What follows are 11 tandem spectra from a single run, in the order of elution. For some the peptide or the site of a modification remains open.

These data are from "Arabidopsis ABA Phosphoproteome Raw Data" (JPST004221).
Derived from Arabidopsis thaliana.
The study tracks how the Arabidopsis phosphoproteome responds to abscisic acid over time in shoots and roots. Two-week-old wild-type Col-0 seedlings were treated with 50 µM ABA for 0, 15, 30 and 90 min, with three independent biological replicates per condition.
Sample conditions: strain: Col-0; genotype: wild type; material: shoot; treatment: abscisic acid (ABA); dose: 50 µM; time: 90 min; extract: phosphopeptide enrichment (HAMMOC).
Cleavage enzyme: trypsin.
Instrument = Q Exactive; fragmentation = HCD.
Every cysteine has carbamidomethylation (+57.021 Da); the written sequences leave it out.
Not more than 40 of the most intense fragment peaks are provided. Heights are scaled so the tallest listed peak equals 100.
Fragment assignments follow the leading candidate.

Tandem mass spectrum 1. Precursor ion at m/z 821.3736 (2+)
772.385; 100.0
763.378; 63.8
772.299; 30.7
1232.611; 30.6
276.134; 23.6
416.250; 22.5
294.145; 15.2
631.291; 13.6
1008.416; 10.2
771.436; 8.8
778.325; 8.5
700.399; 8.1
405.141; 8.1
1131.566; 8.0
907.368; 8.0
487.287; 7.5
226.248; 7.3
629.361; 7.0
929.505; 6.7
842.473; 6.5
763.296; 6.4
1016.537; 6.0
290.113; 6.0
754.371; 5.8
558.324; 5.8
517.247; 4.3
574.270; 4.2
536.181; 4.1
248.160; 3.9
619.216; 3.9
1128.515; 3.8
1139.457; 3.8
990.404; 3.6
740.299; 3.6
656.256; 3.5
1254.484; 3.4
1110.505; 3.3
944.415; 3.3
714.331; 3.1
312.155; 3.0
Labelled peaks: 416.250 y4, 771.436 y9, 700.399 y8, 1131.566 y13, 487.287 y5, 629.361 y7, 929.505 y11, 842.473 y10, 1016.537 y12, 558.324 y6, 248.160 y2, 312.155 b3-NH3
Interpretation: AEKT[Phospho]DSSAAAAAAPATK picked at isotope +1
Posterior probability: 90%
Could also be: none close
Cleavages seen: 11 of 16 | Protein: Photosystem I reaction center subunit II-1, chloroplastic (psaD1, Q9S7H1) | Residues: 45-61

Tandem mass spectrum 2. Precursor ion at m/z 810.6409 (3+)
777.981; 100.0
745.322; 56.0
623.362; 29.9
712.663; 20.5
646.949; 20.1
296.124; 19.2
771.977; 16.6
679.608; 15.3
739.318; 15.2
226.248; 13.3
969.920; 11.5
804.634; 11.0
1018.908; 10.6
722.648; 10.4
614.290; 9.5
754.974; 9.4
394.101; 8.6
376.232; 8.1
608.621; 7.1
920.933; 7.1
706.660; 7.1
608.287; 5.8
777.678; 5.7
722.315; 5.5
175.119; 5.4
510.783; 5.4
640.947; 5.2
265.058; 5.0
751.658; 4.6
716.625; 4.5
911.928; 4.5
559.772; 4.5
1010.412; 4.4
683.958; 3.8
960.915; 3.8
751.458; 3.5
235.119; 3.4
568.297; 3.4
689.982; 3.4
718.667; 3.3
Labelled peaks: 777.981 parent-H3PO4(3+), 623.362 y5, 296.124 b3-H3PO4, 679.608 y17(3+), 969.920 y17-H3PO4(2+), 804.634 parent-H2O(3+), 1018.908 y17(2+), 754.974 y19(3+), 394.101 b3, 376.232 y6(2+), 175.119 y1, 510.783 y9-H3PO4(2+), 265.058 b2, 559.772 y9(2+), 751.458 y6, 235.119 int. PH, 568.297 y10-H3PO4(2+)
Interpretation: S[Phospho]PEPHDS[Phospho]SEADS[Phospho]AEKPTHIR
Posterior probability: 50%
Could also be: S[Phospho]PEPHDSS[Phospho]EADS[Phospho]AEKPTHIR, probability 40%
The peaks do not settle the modification site.

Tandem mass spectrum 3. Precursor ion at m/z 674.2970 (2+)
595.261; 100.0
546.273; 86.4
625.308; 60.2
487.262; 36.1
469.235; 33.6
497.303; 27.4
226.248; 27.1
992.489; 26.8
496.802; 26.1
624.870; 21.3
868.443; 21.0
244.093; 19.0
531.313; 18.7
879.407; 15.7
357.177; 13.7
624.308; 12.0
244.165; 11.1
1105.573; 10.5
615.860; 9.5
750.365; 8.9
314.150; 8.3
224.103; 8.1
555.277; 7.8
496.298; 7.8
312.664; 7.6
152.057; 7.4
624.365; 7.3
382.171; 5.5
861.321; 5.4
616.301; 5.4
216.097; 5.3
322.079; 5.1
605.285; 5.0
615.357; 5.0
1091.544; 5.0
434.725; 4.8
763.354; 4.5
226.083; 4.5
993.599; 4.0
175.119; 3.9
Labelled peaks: 595.261 y11(2+), 546.273 y11-H3PO4(2+), 625.308 parent-H3PO4(2+), 487.262 y5, 469.235 y9-H3PO4(2+), 868.443 y8, 312.664 y6(2+), 382.171 b5-H3PO4, 861.321 b8, 216.097 int. AGS, 322.079 int. PGS[Phospho], 1091.544 y11-H3PO4, 434.725 y8(2+), 763.354 b8-H3PO4, 175.119 y1
Interpretation: SAPGS[Phospho]PFHPAGSR
Posterior probability: 99%
Could also be: none close
Cleavages seen: 5 of 12

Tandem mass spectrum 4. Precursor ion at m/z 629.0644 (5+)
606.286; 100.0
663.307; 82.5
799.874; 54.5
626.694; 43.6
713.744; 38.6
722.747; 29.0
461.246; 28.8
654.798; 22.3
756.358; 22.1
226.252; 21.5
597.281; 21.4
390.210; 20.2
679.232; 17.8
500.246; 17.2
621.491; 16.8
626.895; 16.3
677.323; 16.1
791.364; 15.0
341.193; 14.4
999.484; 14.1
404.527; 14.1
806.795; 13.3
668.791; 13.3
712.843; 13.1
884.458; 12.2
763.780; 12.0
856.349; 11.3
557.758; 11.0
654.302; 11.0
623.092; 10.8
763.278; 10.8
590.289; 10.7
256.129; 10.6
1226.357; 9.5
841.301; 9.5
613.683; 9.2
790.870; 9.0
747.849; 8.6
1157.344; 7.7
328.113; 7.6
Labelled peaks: 606.286 y11(2+), 663.307 y12(2+), 799.874 y15(2+), 713.744 b12-H2O(2+), 722.747 b12(2+), 654.798 y12-NH3(2+), 756.358 y14(2+), 597.281 y11-H2O(2+), 679.232 b11(2+), 500.246 y9(2+), 791.364 y15-NH3(2+), 341.193 y3, 999.484 y9, 404.527 y11(3+), 806.795 b14-H2O(2+), 712.843 y13(2+), 884.458 y8, 763.780 b13-H2O(2+) isotope, 557.758 y10(2+), 654.302 y12-H2O(2+), 763.278 b13-H2O(2+), 790.870 y15-H2O(2+), 747.849 y14-NH3(2+), 328.113 int. PDN[Deamidated]
Interpretation: TVNY[Phospho]DSHDETDSVSSVNPDN[Deamidated]GKDKDHGK
Posterior probability: 65%
Could also be: none close

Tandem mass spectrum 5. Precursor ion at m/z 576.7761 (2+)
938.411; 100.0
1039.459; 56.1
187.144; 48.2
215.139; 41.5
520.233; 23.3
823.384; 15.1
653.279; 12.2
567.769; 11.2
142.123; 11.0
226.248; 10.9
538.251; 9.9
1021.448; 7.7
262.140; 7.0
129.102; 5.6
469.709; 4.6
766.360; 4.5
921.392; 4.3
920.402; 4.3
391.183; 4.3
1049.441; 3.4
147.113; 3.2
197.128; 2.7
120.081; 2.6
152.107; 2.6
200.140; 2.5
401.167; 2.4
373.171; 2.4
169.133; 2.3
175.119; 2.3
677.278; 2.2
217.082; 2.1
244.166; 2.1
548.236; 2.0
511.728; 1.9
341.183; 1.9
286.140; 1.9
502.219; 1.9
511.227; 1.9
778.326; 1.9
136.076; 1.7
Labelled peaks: 938.411 y8, 1039.459 y9, 187.144 a2, 215.139 b2, 520.233 y9(2+), 823.384 y7, 653.279 y5, 567.769 parent-H2O(2+), 538.251 y4, 1021.448 y9-H2O, 262.140 y2, 129.102 y1-H2O, 469.709 y8(2+), 766.360 y6, 921.392 y8-NH3, 920.402 y8-H2O, 391.183 y3, 147.113 y1, 197.128 b2-H2O, 120.081 F immonium, 401.167 int. N[Deamidated]GLD, 373.171 y3-H2O, 217.082 int. TN[Deamidated], 511.728 y9-H2O(2+) isotope, 286.140 int. N[Deamidated]GL, 511.227 y9-H2O(2+)
Interpretation: ITN[Deamidated]GLDFEDK
Posterior probability: 99%
Could also be: none close
Cleavages seen: 9 of 9

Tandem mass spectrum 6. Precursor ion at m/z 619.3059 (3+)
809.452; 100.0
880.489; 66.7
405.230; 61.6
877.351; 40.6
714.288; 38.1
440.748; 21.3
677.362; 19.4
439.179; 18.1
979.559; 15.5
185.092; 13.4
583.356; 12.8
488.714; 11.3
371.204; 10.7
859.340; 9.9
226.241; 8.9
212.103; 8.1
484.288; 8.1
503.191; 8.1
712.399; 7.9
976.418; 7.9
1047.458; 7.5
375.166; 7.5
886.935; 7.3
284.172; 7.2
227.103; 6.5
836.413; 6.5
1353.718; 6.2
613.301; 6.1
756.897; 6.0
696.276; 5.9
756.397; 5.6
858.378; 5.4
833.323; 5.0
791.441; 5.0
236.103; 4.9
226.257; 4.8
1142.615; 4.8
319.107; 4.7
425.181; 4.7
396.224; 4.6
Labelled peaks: 809.452 y7, 880.489 y8, 405.230 y7(2+), 877.351 b8, 714.288 b7, 440.748 y8(2+), 677.362 y12(2+), 979.559 y9, 185.092 b2, 583.356 y5, 371.204 y3, 859.340 b8-H2O, 212.103 int. PN, 484.288 y4, 503.191 b5, 712.399 y6, 976.418 b9, 1047.458 b10, 375.166 int. PNY, 886.935 y16(2+), 284.172 y2, 227.103 int. PE, 836.413 y15(2+), 1353.718 y12, 613.301 parent-H2O(3+), 756.897 y14(2+) isotope, 696.276 b7-H2O, 756.397 y14(2+), 791.441 y7-H2O, 1142.615 y10, 319.107 int. TCG, 396.224 y7-H2O(2+)
Interpretation: T[Dehydrated]TCGTPNYVAPEVLSHK
Posterior probability: 75%
Could also be: TT[Dehydrated]CGTPNYVAPEVLSHK, probability 15%
The peaks do not settle the modification site.
Protein: CBL-interacting serine/threonine-protein kinase 8 (CIPK8, Q9STV4) | Residues: 166-182

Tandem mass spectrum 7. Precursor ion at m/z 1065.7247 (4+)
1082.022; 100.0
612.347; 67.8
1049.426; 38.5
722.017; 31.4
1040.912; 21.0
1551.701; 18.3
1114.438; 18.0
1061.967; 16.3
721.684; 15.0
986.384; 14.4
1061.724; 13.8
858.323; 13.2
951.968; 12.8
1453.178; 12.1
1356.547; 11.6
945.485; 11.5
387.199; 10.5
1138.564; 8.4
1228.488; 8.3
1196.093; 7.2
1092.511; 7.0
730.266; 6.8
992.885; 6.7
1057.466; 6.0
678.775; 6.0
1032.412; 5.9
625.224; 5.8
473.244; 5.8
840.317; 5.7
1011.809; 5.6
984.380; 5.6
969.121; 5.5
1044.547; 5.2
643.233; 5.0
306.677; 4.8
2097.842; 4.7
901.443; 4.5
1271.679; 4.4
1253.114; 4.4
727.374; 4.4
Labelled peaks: 1082.022 y19(2+), 612.347 y5, 1049.426 b19(2+), 722.017 y19(3+) isotope, 1040.912 b19-NH3(2+), 1114.438 b10, 721.684 y19(3+), 986.384 b9, 858.323 b8, 951.968 y17(2+), 1356.547 b12, 945.485 y8, 387.199 y3, 1138.564 y20(2+), 1228.488 b11, 730.266 b7, 992.885 b18(2+), 678.775 b12(2+), 625.224 b6-H2O, 473.244 y8(2+), 840.317 b8-H2O, 984.380 b18-NH3(2+), 1044.547 y9, 643.233 b6, 306.677 y5(2+), 2097.842 b19, 901.443 y16(2+), 1271.679 y11, 1253.114 y22(2+), 727.374 y6
Interpretation: HEDSSSSQQQNQGNNNNN[Deamidated]IPYTSDAEQNLVFADPKPDR
Posterior probability: 25%
Could also be: HEDSSSSQQQNQGNNNN[Deamidated]NIPYTSDAEQNLVFADPKPDR, probability 20%; HEDSSSSQQQNQGNN[Deamidated]NNNIPYTSDAEQNLVFADPKPDR, probability 15%; HEDSSSSQQQNQGNNN[Deamidated]NNIPYTSDAEQNLVFADPKPDR, probability 15%
The peaks do not settle the modification site.

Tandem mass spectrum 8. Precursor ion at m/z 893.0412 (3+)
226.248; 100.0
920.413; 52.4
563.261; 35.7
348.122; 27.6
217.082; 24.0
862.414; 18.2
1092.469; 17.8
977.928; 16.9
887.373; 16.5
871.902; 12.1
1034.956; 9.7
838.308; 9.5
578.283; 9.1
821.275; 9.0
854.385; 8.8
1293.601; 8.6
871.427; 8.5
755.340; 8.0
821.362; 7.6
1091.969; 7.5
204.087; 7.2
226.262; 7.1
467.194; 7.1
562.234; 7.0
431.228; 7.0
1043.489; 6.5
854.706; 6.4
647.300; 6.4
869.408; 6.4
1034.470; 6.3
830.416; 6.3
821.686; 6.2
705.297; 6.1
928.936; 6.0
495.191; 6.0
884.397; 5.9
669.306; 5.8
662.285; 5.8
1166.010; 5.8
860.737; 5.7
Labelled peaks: 920.413 y17(2+), 563.261 y5, 348.122 b3, 217.082 b2, 1092.469 y20(2+) isotope, 977.928 y18(2+), 887.373 parent-NH3(3+), 838.308 b7, 578.283 y11(2+), 821.275 b7-NH3, 871.427 y17-H3PO4(2+), 1091.969 y20(2+), 467.194 a4, 431.228 int. PSFV, 705.297 y13(2+), 928.936 y18-H3PO4(2+), 495.191 b4
Interpretation: TDMFNNDPSFVSS[Phospho]PHSTGIPGSM[Oxidation]R
Posterior probability: 60%
Could also be: TDMFNNDPSFVS[Phospho]SPHSTGIPGSM[Oxidation]R, probability 20%
The peaks do not settle the modification site.

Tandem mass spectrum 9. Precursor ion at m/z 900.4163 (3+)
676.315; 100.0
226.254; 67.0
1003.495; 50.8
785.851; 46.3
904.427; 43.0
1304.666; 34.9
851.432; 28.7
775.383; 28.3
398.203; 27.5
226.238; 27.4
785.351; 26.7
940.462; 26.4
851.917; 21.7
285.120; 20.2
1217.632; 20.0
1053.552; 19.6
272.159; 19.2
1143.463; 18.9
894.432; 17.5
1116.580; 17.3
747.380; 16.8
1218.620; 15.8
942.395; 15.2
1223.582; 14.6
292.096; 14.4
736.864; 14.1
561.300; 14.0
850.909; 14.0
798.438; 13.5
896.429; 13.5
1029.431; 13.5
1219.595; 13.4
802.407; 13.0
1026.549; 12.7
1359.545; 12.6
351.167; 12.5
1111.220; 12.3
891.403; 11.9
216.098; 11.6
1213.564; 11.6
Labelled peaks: 1143.463 b10, 798.438 y14-H3PO4(2+), 216.098 b2
Interpretation: TNNWDNSSSHISFT[Phospho]IDQPGKRSK
Posterior probability: 55%
Could also be: none close

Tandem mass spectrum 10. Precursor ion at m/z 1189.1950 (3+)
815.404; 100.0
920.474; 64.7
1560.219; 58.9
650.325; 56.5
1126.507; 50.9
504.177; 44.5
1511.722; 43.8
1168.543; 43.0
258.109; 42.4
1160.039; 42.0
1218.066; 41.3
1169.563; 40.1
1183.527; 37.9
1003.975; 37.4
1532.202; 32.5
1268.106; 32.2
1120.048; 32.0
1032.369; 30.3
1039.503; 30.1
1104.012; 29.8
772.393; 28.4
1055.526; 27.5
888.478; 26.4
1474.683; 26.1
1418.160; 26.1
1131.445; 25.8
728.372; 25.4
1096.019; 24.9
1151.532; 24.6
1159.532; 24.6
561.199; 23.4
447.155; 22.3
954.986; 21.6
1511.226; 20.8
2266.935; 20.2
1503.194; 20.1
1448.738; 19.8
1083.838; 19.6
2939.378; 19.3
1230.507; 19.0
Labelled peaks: 815.404 y14(2+), 920.474 y16(2+), 1560.219 y30(2+), 650.325 y11(2+), 504.177 b5, 1511.722 y30-H3PO4(2+) isotope, 1168.543 y20(2+), 1160.039 y20-NH3(2+), 1218.066 y21(2+), 1183.527 parent-NH3(3+), 1003.975 y17(2+), 1032.369 b12, 1039.503 y18(2+), 1104.012 y19(2+), 888.478 y16-CH4SO(2+), 1474.683 y27(2+), 1131.445 b13, 728.372 y12(2+), 1159.532 y20-H2O(2+), 561.199 b6, 447.155 b4, 954.986 y17-H3PO4(2+), 1511.226 y30-H3PO4(2+), 2266.935 b23, 1503.194 y28(2+), 1230.507 b14
Interpretation: MEQ[Deamidated]GGGGGGGNEVVEEAS[Phospho]PISSRPPANNLEELM[Oxidation]R
Posterior probability: 90%
Could also be: none close
Cleavages seen: 14 of 33 | Protein: Myb-like domain-containing protein (AN1_LOCUS3361, A0A654EEV1) | Residues: 1-34

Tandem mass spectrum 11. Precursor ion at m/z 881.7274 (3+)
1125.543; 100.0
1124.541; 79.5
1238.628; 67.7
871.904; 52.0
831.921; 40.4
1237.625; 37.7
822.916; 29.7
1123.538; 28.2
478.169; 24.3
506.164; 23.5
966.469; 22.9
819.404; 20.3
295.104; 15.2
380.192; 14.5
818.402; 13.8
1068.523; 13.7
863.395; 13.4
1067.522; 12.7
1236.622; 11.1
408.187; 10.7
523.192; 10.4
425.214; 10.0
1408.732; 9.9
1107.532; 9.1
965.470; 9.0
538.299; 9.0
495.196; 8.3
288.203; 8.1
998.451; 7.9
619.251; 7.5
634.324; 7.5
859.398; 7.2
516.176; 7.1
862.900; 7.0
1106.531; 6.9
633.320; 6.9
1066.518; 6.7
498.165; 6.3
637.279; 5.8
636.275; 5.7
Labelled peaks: 998.451 y17(2+), 859.398 y15(2+)
Interpretation: QSMTSLN[Deamidated]YPFYAVSAPAS[Phospho]PTHHR
Posterior probability: 50%
Could also be: none close